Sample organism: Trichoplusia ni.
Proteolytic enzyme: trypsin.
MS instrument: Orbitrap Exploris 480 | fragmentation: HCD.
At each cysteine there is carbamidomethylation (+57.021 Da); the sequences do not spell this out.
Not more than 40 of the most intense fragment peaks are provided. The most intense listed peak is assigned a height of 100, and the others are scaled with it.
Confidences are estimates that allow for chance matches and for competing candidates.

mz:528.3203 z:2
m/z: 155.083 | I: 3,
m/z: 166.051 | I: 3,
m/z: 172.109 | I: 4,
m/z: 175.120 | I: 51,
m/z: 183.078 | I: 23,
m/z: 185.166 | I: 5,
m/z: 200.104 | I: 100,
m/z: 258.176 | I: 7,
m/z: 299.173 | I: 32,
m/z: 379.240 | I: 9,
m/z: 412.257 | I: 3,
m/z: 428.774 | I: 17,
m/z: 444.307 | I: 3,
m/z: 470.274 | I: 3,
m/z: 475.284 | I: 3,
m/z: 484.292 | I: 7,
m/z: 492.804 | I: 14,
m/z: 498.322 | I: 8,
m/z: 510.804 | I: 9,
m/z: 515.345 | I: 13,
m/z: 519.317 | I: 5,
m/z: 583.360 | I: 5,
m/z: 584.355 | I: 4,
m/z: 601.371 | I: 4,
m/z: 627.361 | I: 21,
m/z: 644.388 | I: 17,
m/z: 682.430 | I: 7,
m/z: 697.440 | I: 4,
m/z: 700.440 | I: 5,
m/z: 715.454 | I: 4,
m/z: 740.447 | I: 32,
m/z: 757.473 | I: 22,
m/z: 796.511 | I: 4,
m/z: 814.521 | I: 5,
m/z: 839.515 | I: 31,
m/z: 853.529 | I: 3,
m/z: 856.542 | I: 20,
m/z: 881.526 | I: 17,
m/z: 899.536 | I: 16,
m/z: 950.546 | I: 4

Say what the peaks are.
175.120 is y1, 444.307 is y3, 515.345 is y4, 258.176 is y4(2+), 644.388 is y5, 757.473 is y6, 379.240 is y6(2+), 856.542 is y7, 428.774 is y7(2+), 492.804 is y8(2+), 200.104 is b2, 299.173 is b3, 412.257 is b4, 881.526 is b8, 498.322 is y4-NH3, 627.361 is y5-NH3, 740.447 is y6-NH3, 839.515 is y7-NH3, 484.292 is y8-NH3(2+), 183.078 is b2-NH3, 172.109 is a2, 853.529 is a8, 519.317 is p-H2O(2+), 470.274 is int(EALR)

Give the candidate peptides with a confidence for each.
AQVIEALRR
Assignment confidence: 0.99

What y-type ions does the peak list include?
y1, y3, y4, y5, y6, y7 and y8.

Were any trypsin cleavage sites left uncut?
Missed cleavages: 1; C-terminal to R8.